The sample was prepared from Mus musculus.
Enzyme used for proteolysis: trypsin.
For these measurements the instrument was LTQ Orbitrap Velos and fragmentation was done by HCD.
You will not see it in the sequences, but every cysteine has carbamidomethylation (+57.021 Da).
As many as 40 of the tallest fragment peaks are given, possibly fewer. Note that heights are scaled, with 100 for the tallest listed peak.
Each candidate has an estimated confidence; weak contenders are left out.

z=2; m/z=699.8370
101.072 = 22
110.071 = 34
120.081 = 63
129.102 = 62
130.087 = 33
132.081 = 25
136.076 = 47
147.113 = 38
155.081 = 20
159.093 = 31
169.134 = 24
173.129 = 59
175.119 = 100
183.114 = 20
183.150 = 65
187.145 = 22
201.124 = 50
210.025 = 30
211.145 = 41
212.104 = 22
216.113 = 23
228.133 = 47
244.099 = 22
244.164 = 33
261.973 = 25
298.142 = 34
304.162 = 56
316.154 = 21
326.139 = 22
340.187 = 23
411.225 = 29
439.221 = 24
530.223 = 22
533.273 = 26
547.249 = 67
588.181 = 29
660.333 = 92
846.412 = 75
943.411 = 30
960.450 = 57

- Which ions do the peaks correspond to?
  y1 = 175.119; y2 = 304.162; y4 = 547.249; y5 = 660.333; y6 = 846.412; y7 = 960.450; b3 = 326.139; b4 = 439.221; y4-NH3 = 530.223; a3 = 298.142; a4 = 411.225; immonium Q = 101.072; immonium W = 159.093

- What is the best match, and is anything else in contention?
  [Gln->pyro-Glu]-QDVLNWLNEER
Est. probability: 0.99

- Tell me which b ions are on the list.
  b3 and b4.

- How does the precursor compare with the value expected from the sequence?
  The calculated value is m/z 699.8360, and the resulting error is +1.4 ppm.

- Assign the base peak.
  Ion: y1. m/z: 175.119. Corresponds to the last residue (R), charge 1+.